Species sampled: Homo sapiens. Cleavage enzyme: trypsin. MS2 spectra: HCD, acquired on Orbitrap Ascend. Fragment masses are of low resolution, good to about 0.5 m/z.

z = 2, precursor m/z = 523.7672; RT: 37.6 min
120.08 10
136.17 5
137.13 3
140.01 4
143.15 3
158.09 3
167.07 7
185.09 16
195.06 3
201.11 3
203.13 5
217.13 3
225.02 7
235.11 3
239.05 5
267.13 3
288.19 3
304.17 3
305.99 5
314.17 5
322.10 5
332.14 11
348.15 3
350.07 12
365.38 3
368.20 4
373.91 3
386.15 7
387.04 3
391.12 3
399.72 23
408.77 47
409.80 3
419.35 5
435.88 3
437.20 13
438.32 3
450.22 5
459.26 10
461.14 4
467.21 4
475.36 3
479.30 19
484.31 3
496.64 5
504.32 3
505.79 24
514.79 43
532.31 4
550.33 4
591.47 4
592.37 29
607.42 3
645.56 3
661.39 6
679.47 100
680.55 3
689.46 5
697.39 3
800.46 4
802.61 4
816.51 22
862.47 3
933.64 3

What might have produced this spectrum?
ETHSLFFR[Label:13C(6)15N(4)], 99%

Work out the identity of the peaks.
- 679.47: y(5)
- 408.77: y(6)(2+)
- 514.79: prec-18(2+)
- 592.37: y(4)
- 399.72: y(6)-18(2+)
- 816.51: y(6)
- 479.30: y(3)
- 185.09: y(1)
- 437.20: b(4)-18
- 350.07: b(3)-18
- 332.14: y(2)
- 459.26: y(7)(2+)
- 120.08: F immonium
- 661.39: y(5)-18
- 314.17: y(2)-18
- 203.13: a(2)
- 550.33: b(5)-18
- 368.20: b(3)
- 862.47: b(7)
- 680.55: y(5) iso1
- 697.39: b(6)-18
- 438.32: b(4)-18 iso1

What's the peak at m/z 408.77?
Peak m/z 408.77 -> y(6)(2+): the last 6 residues (HSLFFR), charge 2+.

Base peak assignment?
Ion y(5) is the peak at m/z 679.47: the last 5 residues (SLFFR), charge 1+.